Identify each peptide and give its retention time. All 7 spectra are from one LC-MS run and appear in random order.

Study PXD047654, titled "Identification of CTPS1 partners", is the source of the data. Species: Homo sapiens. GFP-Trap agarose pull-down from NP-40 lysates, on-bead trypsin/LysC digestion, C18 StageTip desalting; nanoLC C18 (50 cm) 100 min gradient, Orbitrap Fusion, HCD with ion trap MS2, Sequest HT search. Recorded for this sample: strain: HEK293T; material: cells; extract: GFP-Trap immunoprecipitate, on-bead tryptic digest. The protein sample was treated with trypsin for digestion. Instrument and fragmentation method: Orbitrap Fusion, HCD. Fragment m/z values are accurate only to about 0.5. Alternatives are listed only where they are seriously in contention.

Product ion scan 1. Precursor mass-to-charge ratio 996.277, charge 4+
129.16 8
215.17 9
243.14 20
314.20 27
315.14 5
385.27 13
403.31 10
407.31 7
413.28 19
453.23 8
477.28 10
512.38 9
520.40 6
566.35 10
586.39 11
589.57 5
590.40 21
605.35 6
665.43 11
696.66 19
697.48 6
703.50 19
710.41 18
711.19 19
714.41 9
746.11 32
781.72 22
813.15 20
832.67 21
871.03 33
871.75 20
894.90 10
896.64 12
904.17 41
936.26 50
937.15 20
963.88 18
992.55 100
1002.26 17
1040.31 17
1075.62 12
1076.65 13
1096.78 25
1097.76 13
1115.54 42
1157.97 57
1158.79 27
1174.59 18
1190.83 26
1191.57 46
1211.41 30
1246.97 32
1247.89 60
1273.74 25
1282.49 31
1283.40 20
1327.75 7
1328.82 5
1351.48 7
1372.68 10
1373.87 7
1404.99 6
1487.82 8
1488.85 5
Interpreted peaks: 403.31 [y3 +KQK] | 605.35 [y5 +SD] | 1075.62 [y9] | 1174.59 [y10 +V] | 1273.74 [y11 +V] | 1372.68 [y12 +V] | 1487.82 [y13 +D] | 813.15 [y14^2+ +H] | 1040.31 [y18^2+] | 1211.41 [y21^2+ +TQL] | 1246.97 [y22^2+ +A] | 1282.49 [y23^2+ +A] | 1076.65 [y29^3+] | 1157.97 [y31^3+ +KD] | 1190.83 [y32^3+ +V] | 243.14 [b2 +LE] | 314.20 [b3 +A] | 413.28 [b4 +V] | 512.38 [b5 +V] | 710.41 [b13^2+] | 746.11 [b14^2+ +A] | 781.72 [b15^2+ +A] | 1002.26 [b19^2+] | 871.03 [b24^3+] | 904.17 [b25^3+ +V] | 1404.99 [b26^2+ +V] | 129.16 [y1-18] | 215.17 [a2] | 385.27 [y3-18 or a4] | 832.67 [y7 or b23^3+] | 1096.78 [y19^2+ or b10] | 1373.87 [y12 13C] | 1488.85 [y13 13C]
What it could be:
1) LEAVVKDLIDEGHAATQLVNQLHDVVVENNLSDKQK, 0.99
Recorded at 95.1 min

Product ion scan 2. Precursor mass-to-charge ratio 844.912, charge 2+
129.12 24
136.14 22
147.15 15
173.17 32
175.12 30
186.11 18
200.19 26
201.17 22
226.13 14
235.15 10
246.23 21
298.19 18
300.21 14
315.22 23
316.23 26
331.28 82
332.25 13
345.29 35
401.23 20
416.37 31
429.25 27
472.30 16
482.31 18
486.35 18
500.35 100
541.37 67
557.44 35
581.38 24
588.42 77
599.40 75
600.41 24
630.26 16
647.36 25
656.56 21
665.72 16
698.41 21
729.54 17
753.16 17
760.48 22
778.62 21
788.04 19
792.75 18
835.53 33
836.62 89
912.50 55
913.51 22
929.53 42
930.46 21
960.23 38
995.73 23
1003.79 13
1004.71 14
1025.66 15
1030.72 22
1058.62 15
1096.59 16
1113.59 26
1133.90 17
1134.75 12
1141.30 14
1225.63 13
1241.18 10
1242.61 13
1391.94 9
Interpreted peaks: 175.12 [y1 +R] | 246.23 [y2 +A] | 588.42 [y4 +WR] | 929.53 [y7 +PED] | 1113.59 [y9 +AL] | 557.44 [y9^2+] | 1242.61 [y10 +E] | 788.04 [y13^2+ +ANF] | 186.11 [b2 +NA] | 300.21 [b3 +N] | 647.36 [b6 +FEA] | 760.48 [b7 +L] | 912.50 [y7-17] | 1096.59 [y9-17] | 1225.63 [y10-17] | 429.25 [b4-18] | 630.26 [b6-17] | 835.53 [precursor-18^2+] | 913.51 [y7-17 13C] | 930.46 [y7 13C]
What it could be:
1) NANFEALPEDWRAR, 0.99
Recorded at 50.1 min

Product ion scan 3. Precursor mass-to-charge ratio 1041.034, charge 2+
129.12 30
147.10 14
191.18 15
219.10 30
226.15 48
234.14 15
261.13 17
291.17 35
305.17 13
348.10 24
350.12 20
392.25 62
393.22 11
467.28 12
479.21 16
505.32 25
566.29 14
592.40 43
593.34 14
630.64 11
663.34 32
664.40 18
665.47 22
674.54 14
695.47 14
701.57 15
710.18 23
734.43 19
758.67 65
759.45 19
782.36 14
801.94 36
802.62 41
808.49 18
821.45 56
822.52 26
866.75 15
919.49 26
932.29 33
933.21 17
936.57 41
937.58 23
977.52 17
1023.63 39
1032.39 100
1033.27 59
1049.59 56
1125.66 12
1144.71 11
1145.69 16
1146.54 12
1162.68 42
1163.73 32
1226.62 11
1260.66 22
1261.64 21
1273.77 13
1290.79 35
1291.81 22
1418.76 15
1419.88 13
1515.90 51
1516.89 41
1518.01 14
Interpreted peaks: 147.10 [y1 +K] | 234.14 [y2 +S] | 291.17 [y3 +G] | 392.25 [y4 +T] | 505.32 [y5 +L] | 592.40 [y6 +S] | 734.43 [y8 +AA] | 821.45 [y9 +S] | 936.57 [y10 +D] | 1049.59 [y11 +L] | 1162.68 [y12 +I] | 1290.79 [y13 +Q] | 1515.90 [y15 +PK] | 758.67 [y15^2+] | 801.94 [y16^2+ +S] | 866.75 [y17^2+ +E] | 932.29 [y18^2+ +M] | 219.10 [b2 +AF] | 350.12 [b3 +M] | 479.21 [b4 +E] | 566.29 [b5 +S] | 919.49 [b8 +PKQ] | 1145.69 [b10 +IL] | 1260.66 [b11 +D] | 674.54 [b12^2+ +S] | 129.12 [y1-18] | 1144.71 [y12-18] | 1273.77 [y13-17] | 191.18 [a2] | 663.34 [b6 or y7] | 710.18 [y14^2+ or b13^2+] | 1418.76 [b13 or y14] | 1032.39 [precursor-18^2+] | 393.22 [y4 13C] | 593.34 [y6 13C] | 822.52 [y9 13C] | 937.58 [y10 13C] | 1146.54 [b10 13C] | 1163.73 [y12 13C] | 1261.64 [b11 13C] | 1291.81 [y13 13C] | 1516.89 [y15 13C]
What it could be:
1) AFMESPKQILDSAASLTGSK, 0.99
Recorded at 77.6 min

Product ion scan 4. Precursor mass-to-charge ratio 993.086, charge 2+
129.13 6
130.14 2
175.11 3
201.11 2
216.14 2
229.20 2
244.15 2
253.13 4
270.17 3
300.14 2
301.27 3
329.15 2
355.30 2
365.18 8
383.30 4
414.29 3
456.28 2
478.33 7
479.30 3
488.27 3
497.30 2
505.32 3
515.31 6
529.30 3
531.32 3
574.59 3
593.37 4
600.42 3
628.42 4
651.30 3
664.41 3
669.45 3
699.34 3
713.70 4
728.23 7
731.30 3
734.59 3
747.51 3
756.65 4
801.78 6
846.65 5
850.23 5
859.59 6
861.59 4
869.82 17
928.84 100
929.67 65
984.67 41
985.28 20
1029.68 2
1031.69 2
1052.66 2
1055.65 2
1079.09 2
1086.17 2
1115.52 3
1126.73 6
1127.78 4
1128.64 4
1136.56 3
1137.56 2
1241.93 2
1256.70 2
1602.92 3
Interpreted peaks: 531.32 [y5] | 1055.65 [y10] | 1126.73 [y11 +A] | 628.42 [y12^2+ +E] | 1602.92 [y15 +PHL] | 270.17 [b2 +IR] | 383.30 [b3 +L] | 859.59 [b7] | 1029.68 [b9 +AV] | 1241.93 [b11 +VI] | 869.82 [b16^2+] | 129.13 [y1-18] | 456.28 [y4-18] | 669.45 [y6-18] | 253.13 [b2-17] | 365.18 [b3-18] | 600.42 [b5-17] | 355.30 [a3] | 1127.78 [y11 13C]
What it could be:
1) IRLPHLEAVVIGRGPETK, 0.99
Recorded at 46.8 min

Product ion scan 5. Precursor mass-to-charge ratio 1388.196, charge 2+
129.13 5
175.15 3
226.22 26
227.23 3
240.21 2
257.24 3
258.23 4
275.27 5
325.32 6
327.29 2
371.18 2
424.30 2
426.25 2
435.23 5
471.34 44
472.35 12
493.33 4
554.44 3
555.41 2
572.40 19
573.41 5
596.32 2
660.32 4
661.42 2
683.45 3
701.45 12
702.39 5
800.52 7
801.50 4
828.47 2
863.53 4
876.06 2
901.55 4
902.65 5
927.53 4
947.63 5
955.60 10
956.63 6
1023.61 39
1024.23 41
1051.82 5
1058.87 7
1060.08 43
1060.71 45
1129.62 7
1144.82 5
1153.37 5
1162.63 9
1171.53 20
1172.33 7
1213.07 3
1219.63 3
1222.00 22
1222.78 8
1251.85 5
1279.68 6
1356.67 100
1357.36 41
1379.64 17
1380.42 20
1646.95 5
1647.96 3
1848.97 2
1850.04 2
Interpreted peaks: 275.27 [y2 +QK] | 471.34 [y4 +PV] | 572.40 [y5 +T] | 701.45 [y6 +E] | 800.52 [y7 +V] | 947.63 [y8 +F] | 1162.63 [y10 +NT] | 1646.95 [y14] | 1848.97 [y16 +SD] | 1171.53 [y21^2+] | 1222.00 [y22^2+ +T] | 435.23 [b4] | 660.32 [b6 +PK] | 828.47 [b8 +PA] | 927.53 [b9 +V] | 1129.62 [b11 +SD] | 129.13 [y1-18] | 257.24 [y2-18] | 258.23 [y2-17] | 554.44 [y5-18] | 683.45 [y6-18] | 472.35 [y4 13C] | 573.41 [y5 13C] | 661.42 [b6 13C] | 702.39 [y6 13C] | 801.50 [y7 13C] | 1647.96 [y14 13C] | 1850.04 [y16 13C]
What it could be:
1) AM[Oxidation]DTPKPAVSDEKNINTFVETPVQK, 0.99
Recorded at 42.8 min

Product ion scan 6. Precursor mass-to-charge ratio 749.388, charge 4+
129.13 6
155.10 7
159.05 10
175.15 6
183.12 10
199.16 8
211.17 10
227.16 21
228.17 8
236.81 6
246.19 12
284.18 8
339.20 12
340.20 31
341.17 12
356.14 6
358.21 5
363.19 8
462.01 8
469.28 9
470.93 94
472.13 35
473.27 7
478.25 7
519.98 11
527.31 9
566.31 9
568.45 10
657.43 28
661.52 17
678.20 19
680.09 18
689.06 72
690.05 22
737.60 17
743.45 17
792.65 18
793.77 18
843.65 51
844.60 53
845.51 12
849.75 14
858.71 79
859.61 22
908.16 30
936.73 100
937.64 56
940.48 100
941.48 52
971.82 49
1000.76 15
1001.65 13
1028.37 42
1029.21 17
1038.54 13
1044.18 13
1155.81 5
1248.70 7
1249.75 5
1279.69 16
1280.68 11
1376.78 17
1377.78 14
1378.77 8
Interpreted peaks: 175.15 [y1 +R] | 246.19 [y2 +A] | 657.43 [y6] | 843.65 [y8 +GE] | 940.48 [y9 +P] | 470.93 [y9^2+] | 527.31 [y10^2+ +L] | 1279.69 [y12 +PE] | 1038.54 [b9] | 519.98 [b9^2+] | 568.45 [b10^2+ +P] | 1248.70 [b11 +I] | 1376.78 [b12 +Q] | 689.06 [b12^2+] | 737.60 [b13^2+ +P] | 858.71 [b15^2+ +LE] | 971.82 [b17^2+ +PE] | 1028.37 [b18^2+ +L] | 358.21 [y3-17] | 849.75 [b15-18^2+] | 941.48 [y9 13C] | 1249.75 [b11 13C] | 1280.68 [y12 13C] | 1377.78 [b12 13C]
What it could be:
1) KERGHTVTEPIQPLEPELPGEGQPEAR, 0.99
Recorded at 42.1 min

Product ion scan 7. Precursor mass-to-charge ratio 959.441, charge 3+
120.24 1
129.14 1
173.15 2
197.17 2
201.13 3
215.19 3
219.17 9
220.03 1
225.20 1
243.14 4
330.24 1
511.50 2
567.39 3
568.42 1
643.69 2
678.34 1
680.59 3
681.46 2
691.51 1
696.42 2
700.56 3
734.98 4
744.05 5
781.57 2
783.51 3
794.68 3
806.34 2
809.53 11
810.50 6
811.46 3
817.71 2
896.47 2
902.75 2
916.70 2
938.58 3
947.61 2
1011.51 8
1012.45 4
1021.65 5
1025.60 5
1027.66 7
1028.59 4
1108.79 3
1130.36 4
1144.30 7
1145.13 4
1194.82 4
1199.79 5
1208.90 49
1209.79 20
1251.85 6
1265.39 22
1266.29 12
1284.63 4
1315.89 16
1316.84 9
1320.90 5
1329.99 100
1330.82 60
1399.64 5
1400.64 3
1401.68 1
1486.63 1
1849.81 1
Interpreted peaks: 219.17 [y2 +IS] | 1027.66 [y9] | 1251.85 [y22^2+] | 809.53 [b7] | 896.47 [b8 +S] | 1011.51 [b9 +D] | 1284.63 [b12 +ASD] | 1399.64 [b13 +D] | 700.56 [b13^2+] | 1486.63 [b14 +S] | 744.05 [b14^2+] | 1849.81 [b17 +FSE] | 1108.79 [b20^2+ +PRI] | 1144.30 [b21^2+ +A] | 1208.90 [b22^2+ +E] | 1265.39 [b23^2+ +L] | 1329.99 [b24^2+ +E] | 1025.60 [y19-18^2+] | 734.98 [b14-18^2+] | 1199.79 [b22-18^2+] | 173.15 [a2] | 120.24 [Imm-F] | 810.50 [b7 13C] | 1012.45 [b9 13C] | 1028.59 [y9 13C] | 1400.64 [b13 13C]
What it could be:
1) LSSSDRYSDASDDSFSEPRIAELEIS, 0.99
Recorded at 71.6 min